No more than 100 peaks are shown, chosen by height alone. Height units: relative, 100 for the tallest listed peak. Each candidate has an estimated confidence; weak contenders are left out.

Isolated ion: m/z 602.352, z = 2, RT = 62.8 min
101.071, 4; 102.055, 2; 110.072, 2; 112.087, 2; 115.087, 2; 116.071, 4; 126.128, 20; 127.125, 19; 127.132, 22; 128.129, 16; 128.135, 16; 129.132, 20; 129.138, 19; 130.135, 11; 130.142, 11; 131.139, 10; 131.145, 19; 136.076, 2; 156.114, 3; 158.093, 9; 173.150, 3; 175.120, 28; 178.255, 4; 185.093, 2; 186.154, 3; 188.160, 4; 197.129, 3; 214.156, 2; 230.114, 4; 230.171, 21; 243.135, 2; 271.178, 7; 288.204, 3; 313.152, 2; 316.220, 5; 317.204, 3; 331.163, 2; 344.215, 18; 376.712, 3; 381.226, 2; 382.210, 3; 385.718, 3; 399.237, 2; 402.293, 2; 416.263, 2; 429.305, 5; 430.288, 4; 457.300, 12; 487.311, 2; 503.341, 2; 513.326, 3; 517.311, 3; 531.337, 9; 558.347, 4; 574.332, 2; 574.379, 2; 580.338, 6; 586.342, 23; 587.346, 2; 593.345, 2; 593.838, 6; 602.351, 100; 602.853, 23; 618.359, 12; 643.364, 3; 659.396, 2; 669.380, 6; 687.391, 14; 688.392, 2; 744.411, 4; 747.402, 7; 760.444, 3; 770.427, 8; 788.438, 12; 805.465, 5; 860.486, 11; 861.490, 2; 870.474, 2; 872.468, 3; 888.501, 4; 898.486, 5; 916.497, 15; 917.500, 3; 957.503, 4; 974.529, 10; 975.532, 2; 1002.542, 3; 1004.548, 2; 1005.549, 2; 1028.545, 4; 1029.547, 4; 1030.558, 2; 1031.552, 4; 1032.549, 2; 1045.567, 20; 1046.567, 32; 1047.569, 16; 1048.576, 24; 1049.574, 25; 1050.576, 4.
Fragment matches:
y1 +R 175.120
y2 +I 288.204
y3 +Q 416.263
y4 +T 517.311
y5 +T 618.359
y6 +E 747.402
y7 +L 860.486
b1 +[TMT6plex]-N 344.215
b2 +L 457.300
b3 +E 586.342
b4 +T 687.391
b5 +T 788.438
b6 +Q 916.497
y1-NH3 158.093
y2-NH3 271.178
y3-NH3 399.237
b4-H2O 669.380
b5-H2O 770.427
b6-H2O 898.486
a1 316.220
a2 429.305
a3 558.347
a4 659.396
a5 760.444
a6 888.501
prec-H2O++ 593.345
prec-NH3++ 593.838
prec++ 602.351
internal-TQ 230.114
internal-LE 243.135
internal-TTQ-H2O 313.152
internal-TTQ 331.163
immonium Q 101.071
immonium E 102.055
immonium R-NH3 112.087
cleaved tag 230.171
reporter ion 126.128
reporter ion 127.125
reporter ion 127.132
reporter ion 128.129
reporter ion 128.135
reporter ion 129.132
reporter ion 129.138
reporter ion 130.135
reporter ion 130.142
reporter ion 131.139
reporter ion 131.145
b3 13C 587.346
prec++ 13C 602.853
b4 13C 688.392
y7 13C 861.490
b6 13C 917.500
Potential peptides:
* [TMT6plex]-NLETTQIR | 99%
PTMs: a TMT 6/10/11-plex tag on the N-terminus
Molecular formula: C48[13C]4H91N14[15N]O17
Calculated mass: 1202.6822 Da
Explained intensity: 70%
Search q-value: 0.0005
Peptide ends: one end was not made by the enzyme

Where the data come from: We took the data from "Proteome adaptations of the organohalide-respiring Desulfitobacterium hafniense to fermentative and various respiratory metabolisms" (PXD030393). Biological source: Desulfitobacterium hafniense DCB-2. Sample details: strain: DCB-2; material: cells; extract: OFF-Gel peptide fraction; fraction: 04. Protein cleavage by trypsin. Instrument: Orbitrap Fusion Lumos (fragmentation by HCD).